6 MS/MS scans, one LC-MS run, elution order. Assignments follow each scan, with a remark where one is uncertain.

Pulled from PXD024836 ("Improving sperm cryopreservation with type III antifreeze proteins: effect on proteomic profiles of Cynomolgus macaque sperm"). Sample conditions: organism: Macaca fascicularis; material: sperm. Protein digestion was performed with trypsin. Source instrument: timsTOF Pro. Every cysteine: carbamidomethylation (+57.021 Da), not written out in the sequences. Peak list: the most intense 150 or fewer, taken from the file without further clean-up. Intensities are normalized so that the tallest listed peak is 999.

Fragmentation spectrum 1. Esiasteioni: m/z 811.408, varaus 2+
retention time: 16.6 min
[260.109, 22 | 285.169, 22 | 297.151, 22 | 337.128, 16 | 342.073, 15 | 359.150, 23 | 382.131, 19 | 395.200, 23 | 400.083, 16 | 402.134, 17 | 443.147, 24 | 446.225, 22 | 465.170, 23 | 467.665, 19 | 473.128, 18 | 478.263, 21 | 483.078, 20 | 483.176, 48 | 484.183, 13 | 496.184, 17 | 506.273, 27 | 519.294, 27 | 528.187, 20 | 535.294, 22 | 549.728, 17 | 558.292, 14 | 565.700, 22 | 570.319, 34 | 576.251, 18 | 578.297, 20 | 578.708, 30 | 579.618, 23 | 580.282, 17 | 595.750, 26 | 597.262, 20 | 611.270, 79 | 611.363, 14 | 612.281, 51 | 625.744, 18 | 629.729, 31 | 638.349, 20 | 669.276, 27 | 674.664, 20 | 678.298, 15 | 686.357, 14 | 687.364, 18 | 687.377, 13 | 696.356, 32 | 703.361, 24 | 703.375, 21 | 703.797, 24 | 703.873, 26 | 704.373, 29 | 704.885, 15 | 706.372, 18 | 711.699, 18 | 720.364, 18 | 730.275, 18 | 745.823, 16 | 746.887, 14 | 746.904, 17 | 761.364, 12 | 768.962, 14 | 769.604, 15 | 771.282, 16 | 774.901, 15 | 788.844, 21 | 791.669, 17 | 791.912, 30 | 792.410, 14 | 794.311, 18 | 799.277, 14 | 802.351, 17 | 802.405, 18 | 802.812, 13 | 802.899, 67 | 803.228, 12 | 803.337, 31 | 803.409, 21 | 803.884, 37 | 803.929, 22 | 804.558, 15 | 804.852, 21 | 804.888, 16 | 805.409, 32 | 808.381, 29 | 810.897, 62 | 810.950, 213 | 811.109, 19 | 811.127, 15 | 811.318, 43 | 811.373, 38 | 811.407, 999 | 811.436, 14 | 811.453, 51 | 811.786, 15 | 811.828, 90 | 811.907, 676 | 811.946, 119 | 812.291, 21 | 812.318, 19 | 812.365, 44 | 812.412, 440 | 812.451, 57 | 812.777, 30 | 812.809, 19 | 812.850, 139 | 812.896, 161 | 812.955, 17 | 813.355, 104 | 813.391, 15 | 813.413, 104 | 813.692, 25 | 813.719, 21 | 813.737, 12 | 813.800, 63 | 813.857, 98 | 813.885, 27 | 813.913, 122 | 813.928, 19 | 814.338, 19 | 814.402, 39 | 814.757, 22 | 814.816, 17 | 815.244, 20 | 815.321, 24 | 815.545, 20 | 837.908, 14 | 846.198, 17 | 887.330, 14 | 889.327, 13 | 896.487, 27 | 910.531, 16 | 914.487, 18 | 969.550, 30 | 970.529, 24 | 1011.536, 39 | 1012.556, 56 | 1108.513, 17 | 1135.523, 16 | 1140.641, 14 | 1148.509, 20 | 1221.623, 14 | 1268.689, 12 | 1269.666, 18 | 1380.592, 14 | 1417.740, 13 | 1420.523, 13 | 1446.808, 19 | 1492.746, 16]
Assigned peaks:
- 687.364: y6
- 914.487: y8 +QV
- 1011.536: y9 +P
- 506.273: y9++
- 570.319: y10++ +K
- 1268.689: y11 +E
- 703.375: y12++ +H
- 1492.746: y13 +S
- 746.904: y13++
- 483.176: b4
- 611.270: b5 +K
- 1135.523: b10
- 896.487: y8-H2O
- 465.170: b4-H2O
- 802.405: precursor-H2O++
- 802.899: precursor-NH3++
- 811.407: precursor++
- 484.183: b4 M+1
- 703.873: y12++ M+1
- 704.373: y12++ M+2
First choice: ESHEKPQVAEALQR
How sure: toss-up, 55%

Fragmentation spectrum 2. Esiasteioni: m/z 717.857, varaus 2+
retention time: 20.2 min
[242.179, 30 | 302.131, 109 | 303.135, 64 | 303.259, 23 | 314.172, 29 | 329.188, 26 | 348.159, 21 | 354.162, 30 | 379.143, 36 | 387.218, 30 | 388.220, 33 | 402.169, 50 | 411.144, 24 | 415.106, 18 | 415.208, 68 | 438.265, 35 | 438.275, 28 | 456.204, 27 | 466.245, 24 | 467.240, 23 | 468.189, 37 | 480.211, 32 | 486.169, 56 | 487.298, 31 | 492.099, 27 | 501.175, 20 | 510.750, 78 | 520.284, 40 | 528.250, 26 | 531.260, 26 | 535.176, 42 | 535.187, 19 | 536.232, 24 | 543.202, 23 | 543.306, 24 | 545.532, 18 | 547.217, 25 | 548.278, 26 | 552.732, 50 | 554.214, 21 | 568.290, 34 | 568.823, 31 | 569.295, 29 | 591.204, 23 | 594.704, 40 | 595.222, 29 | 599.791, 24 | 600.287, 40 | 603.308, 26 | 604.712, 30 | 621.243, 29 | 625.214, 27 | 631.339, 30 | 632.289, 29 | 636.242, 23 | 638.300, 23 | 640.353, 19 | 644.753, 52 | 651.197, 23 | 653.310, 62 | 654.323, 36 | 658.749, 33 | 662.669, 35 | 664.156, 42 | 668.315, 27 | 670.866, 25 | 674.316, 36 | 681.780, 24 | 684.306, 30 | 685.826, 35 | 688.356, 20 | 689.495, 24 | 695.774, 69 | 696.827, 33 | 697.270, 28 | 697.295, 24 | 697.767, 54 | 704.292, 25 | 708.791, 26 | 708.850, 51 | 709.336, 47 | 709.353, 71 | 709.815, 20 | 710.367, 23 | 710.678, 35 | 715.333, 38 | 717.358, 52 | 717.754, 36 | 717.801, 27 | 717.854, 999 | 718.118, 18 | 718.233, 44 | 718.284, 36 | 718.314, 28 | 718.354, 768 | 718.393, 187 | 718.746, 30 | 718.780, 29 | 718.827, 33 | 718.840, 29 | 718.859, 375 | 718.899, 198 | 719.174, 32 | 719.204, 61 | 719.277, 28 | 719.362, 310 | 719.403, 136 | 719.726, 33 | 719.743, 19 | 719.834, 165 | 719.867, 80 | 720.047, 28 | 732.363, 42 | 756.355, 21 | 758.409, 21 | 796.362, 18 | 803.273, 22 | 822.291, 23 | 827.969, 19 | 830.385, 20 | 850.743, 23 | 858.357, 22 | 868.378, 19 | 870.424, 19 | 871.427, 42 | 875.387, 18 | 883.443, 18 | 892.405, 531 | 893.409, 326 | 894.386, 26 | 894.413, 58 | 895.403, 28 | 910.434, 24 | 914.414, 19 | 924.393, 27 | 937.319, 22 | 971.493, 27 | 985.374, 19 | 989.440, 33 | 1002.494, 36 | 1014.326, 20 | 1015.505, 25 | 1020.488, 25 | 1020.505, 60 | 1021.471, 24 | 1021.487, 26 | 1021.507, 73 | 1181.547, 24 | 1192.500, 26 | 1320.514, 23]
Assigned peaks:
- 329.188: y3 +GPR
- 632.289: y6 +SSE
- 892.405: y8 +PY
- 1020.505: y9 +K
- 510.750: y9++
- 302.131: b3 +TEA
- 543.306: b5 +LK
- 640.353: b6 +P
- 1002.494: y9-H2O
- 708.850: precursor-H2O++
- 709.336: precursor-NH3++
- 717.854: precursor++
- 621.243: internal PYSSEG
- 709.353: precursor-H2O++ M+1
- 893.409: y8 M+1
- 894.413: y8 M+2
- 1021.507: y9 M+1
First choice: TEALKPYSSEGPR
How sure: likely, 75%

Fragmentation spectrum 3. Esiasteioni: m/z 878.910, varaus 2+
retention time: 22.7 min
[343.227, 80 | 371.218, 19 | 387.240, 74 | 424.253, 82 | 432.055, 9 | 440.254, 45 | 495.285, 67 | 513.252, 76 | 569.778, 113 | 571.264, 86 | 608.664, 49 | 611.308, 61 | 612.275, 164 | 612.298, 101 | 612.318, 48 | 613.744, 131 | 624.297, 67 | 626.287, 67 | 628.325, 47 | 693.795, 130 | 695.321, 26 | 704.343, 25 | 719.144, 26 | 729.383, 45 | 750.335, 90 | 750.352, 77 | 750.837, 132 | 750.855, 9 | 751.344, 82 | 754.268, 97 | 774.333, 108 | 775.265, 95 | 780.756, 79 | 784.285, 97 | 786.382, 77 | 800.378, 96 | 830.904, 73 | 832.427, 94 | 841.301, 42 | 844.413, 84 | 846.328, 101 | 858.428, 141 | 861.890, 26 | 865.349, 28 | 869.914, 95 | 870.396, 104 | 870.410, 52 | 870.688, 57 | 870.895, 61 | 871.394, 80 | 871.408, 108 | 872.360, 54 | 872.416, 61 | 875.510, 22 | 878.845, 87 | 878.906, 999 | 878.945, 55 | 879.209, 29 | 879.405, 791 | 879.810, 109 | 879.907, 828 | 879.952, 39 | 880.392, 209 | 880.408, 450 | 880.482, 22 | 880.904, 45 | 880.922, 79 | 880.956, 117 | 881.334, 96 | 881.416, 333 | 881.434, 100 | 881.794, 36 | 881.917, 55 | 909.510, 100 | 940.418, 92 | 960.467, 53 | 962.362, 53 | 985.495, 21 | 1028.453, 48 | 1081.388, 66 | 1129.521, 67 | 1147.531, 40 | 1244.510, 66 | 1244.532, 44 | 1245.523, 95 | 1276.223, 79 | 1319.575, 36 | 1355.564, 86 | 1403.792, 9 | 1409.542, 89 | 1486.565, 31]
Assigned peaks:
- 440.254: y4
- 612.298: y6 +GD
- 1028.453: y9 +QQC
- 1129.521: y10 +T
- 1244.532: y11 +D
- 693.795: y13++ +AA
- 750.352: y14++ +L
- 628.325: b7
- 729.383: b8 +T
- 985.495: b10 +QQ
- 424.253: b5-H2O
- 495.285: b6-H2O
- 869.914: precursor-H2O++
- 870.396: precursor-NH3++
- 750.855: y14++ M+1
- 870.410: precursor-H2O++ M+1
- 870.895: precursor-NH3++ M+1
- 871.394: precursor-NH3++ M+2
First choice: ASVLAADTQQCGDGVHK
How sure: near certain, 99%
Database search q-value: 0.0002

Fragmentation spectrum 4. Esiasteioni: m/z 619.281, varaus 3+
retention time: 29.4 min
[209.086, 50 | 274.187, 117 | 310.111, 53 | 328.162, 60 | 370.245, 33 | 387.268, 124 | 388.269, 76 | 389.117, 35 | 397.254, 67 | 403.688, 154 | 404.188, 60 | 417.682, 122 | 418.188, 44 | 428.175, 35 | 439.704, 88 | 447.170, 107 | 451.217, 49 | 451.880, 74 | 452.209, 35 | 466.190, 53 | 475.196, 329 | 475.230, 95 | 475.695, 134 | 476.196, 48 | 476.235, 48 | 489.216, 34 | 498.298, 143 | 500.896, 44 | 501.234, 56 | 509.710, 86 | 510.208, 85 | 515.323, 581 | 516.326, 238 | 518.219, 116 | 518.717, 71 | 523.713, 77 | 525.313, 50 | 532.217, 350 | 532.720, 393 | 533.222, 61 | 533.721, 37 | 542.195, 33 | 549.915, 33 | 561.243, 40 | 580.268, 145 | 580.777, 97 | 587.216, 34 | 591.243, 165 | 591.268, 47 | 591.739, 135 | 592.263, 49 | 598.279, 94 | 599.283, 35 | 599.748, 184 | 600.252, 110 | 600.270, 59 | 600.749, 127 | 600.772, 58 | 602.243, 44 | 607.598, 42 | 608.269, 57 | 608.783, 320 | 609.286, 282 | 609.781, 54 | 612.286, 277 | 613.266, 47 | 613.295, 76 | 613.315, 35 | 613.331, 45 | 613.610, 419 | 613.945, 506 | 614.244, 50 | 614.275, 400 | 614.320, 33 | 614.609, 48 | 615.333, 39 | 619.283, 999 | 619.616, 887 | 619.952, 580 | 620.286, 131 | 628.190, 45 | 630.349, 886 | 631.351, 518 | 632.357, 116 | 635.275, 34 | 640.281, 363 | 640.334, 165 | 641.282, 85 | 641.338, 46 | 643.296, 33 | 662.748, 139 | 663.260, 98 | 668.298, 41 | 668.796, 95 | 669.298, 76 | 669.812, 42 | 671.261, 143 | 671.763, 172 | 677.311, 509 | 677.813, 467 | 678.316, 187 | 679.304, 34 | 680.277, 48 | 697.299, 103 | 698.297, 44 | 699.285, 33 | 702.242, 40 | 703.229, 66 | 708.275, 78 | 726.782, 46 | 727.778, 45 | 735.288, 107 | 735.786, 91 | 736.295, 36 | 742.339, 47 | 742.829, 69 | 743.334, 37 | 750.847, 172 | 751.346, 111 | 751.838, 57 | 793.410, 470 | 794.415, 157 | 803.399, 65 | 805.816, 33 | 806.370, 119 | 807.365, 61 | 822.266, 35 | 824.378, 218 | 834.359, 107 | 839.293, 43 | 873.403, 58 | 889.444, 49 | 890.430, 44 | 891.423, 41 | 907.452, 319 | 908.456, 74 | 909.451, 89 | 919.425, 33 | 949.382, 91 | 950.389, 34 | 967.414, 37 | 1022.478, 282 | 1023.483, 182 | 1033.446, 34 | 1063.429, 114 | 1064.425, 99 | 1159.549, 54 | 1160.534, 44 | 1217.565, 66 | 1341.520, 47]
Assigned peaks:
- 274.187: y2 +VR
- 387.268: y3 +L
- 515.323: y4 +Q
- 630.349: y5 +D
- 793.410: y6 +Y
- 907.452: y7 +N
- 1022.478: y8 +D
- 580.268: y9++ +H
- 608.783: y10++ +G
- 677.311: y11++ +H
- 750.847: y12++ +F
- 500.896: y12+++
- 824.378: y13++ +F
- 640.281: b5
- 697.299: b6 +G
- 834.359: b7 +H
- 417.682: b7++
- 949.382: b8 +D
- 475.196: b8++
- 1063.429: b9 +N
- 532.217: b9++
- 1341.520: b11 +YD
- 671.261: b11++
- 735.288: b12++ +Q
- 370.245: y3-NH3
- 498.298: y4-NH3
- 613.331: y5-NH3
- 889.444: y7-H2O
- 890.430: y7-NH3
- 600.270: y10-NH3++
- 668.298: y11-H2O++
- 668.796: y11-NH3++
- 742.339: y12-NH3++
- 466.190: b8-H2O++
- 662.748: b11-NH3++
- 726.782: b12-NH3++
- 328.162: a3
- 612.286: a5
- 806.370: a7
- 613.610: precursor-NH3+++
- 619.283: precursor+++
- 310.111: internal GHD
- 447.170: internal HGHD
- 489.216: internal FFHG
- 475.695: b8++ M+1
- 476.196: b8++ M+2
- 501.234: y12+++ M+1
- 516.326: y4 M+1
- 532.720: b9++ M+1
- 533.222: b9++ M+2
- 533.721: b9++ M+3
- 600.772: y10-NH3++ M+1
- 609.286: y10++ M+1
- 613.295: a5 M+1
- 613.945: precursor-NH3+++ M+1
- 614.275: precursor-NH3+++ M+2
- 614.609: precursor-NH3+++ M+3
- 619.616: precursor+++ M+1
- 619.952: precursor+++ M+2
- 620.286: precursor+++ M+3
- 631.351: y5 M+1
- 632.357: y5 M+2
- 641.282: b5 M+1
- 669.298: y11-NH3++ M+1
- 671.763: b11++ M+1
- 677.813: y11++ M+1
- 678.316: y11++ M+2
- 698.297: b6 M+1
- 735.786: b12++ M+1
- 751.346: y12++ M+1
- 794.415: y6 M+1
- 908.456: y7 M+1
- 950.389: b8 M+1
- 1023.483: y8 M+1
- 1064.425: b9 M+1
First choice: [-18.0106]-EPFFHGHDNYDQLVR
How sure: likely, 75%

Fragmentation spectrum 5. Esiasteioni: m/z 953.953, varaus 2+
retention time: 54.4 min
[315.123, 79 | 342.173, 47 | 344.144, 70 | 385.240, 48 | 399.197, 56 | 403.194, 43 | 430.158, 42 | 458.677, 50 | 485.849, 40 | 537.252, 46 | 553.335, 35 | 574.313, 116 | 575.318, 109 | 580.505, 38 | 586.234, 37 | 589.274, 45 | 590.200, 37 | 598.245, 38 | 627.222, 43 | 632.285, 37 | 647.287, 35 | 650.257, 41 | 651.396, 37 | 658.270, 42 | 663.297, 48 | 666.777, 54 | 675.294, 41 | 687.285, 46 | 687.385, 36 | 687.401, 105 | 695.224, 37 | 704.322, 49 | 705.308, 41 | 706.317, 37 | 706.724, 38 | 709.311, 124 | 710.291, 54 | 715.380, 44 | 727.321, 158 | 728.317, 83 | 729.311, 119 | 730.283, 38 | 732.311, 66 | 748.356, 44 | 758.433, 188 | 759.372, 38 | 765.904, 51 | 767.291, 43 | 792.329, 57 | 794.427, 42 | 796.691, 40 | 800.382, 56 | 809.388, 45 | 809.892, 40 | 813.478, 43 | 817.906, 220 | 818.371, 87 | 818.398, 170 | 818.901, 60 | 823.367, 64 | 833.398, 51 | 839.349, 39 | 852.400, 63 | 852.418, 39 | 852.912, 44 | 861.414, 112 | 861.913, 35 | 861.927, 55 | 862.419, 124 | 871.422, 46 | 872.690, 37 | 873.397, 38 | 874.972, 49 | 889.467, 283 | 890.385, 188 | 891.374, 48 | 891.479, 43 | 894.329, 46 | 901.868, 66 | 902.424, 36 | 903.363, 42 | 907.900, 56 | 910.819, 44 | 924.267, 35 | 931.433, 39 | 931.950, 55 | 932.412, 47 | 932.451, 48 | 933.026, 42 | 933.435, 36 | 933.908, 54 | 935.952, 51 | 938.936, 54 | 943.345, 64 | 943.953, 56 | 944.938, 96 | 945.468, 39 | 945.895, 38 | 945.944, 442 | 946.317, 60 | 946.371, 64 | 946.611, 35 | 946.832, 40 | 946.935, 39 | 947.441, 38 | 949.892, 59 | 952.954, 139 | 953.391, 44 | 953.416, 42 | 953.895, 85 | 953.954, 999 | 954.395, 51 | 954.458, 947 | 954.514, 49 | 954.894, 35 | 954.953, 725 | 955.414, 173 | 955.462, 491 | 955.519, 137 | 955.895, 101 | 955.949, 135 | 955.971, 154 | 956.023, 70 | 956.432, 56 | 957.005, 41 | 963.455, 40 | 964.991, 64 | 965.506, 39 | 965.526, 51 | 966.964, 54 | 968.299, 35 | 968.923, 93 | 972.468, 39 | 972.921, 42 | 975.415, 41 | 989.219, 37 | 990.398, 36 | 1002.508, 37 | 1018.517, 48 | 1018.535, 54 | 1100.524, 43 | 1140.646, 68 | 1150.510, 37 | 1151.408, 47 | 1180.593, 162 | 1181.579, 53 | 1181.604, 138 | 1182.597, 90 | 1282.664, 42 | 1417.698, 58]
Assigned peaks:
- 574.313: y5
- 687.401: y6 +L
- 758.433: y7 +A
- 889.467: y8 +M
- 1180.593: y10 +YQ
- 817.906: y14++
- 861.414: y15++ +S
- 727.321: b7
- 890.385: b8 +Y
- 809.388: y14-NH3++
- 852.418: y15-H2O++
- 709.311: b7-H2O
- 710.291: b7-NH3
- 944.938: precursor-H2O++
- 953.954: precursor++
- 809.892: y14-NH3++ M+1
- 861.913: y15++ M+1
- 954.458: precursor++ M+1
- 954.953: precursor++ M+2
- 955.462: precursor++ M+3
- 1181.604: y10 M+1
- 1182.597: y10 M+2
First choice: GQSPEDIYQMALN[+0.9840]QALK
How sure: likely, 65%
Lower-ranked matches: GQSPEDIYQMALNQ[+0.9840]ALK - long shot, 25%

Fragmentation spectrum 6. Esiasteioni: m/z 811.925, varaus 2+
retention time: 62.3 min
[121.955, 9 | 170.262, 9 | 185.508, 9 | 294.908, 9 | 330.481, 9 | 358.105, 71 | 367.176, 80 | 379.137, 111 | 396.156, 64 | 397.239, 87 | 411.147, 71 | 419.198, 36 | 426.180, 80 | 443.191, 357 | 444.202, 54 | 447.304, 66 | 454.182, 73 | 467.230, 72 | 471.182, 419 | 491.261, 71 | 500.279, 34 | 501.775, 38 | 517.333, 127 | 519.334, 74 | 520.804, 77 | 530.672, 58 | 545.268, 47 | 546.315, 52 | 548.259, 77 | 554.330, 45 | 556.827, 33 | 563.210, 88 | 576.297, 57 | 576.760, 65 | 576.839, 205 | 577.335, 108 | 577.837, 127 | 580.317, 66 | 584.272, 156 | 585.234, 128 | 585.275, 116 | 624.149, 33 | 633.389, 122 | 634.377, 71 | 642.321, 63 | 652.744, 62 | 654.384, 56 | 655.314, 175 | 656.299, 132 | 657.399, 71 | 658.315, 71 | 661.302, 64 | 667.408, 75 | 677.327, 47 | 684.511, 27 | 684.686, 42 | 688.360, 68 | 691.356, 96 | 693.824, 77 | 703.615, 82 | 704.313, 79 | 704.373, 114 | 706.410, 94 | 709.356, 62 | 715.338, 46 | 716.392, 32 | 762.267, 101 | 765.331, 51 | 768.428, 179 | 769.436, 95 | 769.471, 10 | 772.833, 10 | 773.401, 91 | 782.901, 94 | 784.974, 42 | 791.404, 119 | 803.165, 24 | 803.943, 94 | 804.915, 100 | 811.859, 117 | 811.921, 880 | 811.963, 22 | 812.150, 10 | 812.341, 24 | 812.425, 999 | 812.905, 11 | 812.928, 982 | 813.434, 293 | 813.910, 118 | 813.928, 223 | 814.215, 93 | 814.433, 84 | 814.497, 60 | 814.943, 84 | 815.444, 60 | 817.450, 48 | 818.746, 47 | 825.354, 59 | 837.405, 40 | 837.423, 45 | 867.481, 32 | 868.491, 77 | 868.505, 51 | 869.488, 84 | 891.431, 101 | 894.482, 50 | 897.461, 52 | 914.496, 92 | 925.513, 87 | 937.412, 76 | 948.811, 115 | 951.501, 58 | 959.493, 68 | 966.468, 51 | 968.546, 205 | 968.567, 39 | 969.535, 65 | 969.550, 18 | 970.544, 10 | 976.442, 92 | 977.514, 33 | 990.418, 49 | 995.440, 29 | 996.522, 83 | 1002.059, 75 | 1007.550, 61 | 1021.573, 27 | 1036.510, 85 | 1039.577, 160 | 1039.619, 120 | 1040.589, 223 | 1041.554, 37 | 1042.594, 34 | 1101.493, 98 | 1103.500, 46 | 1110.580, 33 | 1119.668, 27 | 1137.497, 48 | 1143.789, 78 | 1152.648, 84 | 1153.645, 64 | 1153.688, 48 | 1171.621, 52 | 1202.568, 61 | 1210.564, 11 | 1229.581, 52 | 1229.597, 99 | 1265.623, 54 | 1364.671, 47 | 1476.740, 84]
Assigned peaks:
- 517.333: y5
- 654.384: y6 +H
- 768.428: y7 +N
- 968.546: y9 +TV
- 1039.577: y10 +A
- 1152.648: y11 +L
- 576.839: y11++
- 633.389: y12++ +I
- 358.105: b3 +[-18.0106]-EMD
- 471.182: b4 +I
- 584.272: b5 +L
- 655.314: b6 +A
- 1476.740: b14
- 1021.573: y10-H2O
- 837.405: b8-H2O
- 443.191: a4
- 577.335: y11++ M+1
- 577.837: y11++ M+2
- 585.275: b5 M+1
- 769.436: y7 M+1
- 969.550: y9 M+1
- 1153.645: y11 M+1
First choice: [-18.0106]-EMDILATVNHGSIIK
How sure: likely, 75%